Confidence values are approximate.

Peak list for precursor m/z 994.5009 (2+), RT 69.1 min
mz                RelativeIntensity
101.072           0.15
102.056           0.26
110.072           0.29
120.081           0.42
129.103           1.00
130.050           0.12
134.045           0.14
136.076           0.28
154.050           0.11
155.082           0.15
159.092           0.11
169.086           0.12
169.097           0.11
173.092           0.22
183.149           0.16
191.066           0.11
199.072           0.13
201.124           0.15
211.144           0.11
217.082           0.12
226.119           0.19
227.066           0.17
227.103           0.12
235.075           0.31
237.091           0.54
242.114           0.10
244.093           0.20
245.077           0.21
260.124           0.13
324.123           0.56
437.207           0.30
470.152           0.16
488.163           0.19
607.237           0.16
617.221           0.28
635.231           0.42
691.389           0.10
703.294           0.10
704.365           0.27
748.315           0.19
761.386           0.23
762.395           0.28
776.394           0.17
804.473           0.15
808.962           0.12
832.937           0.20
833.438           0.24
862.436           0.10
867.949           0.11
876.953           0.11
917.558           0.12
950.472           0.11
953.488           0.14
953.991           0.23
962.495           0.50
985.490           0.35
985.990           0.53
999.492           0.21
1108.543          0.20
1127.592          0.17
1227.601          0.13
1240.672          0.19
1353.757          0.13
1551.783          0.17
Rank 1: EDENFILKHTGPGILSM[+15.9949]A
Probability: 99%
Modified residues: oxidation on M17
Formula: C87H138N22O29S
Share of listed intensity explained: 67%
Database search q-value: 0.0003
Assignments: a1 102.056, imm(H) 110.072, imm(F) 120.081, internal GP 155.082, y2-CH4SO 173.092, internal LS 201.124, a2 217.082, b2-H2O 227.066, internal SM[+15.9949] 235.075, y2 237.091, internal EN 244.093, b2 245.077, y3-CH4SO 260.124, y3 324.123, y4 437.207, b4-H2O 470.152, b4 488.163, a5 607.237, b5-H2O 617.221, b5 635.231, y7 704.365, b6 748.315, y8 761.386, b14^2 776.394, b15^2 832.937, b15^2 M+1 833.438, y9 862.436, p-CH4SO^2 962.495, p-H2O^2 985.490, p-NH3^2 985.990, y10 999.492, b9-H2O 1108.543, y11 1127.592, b10 1227.601, y12 1240.672, y13 1353.757, b14 1551.783

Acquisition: The sample derives from Mus musculus. A protease was not used on the sample before the peptides were measured. Peptides were fragmented with HCD.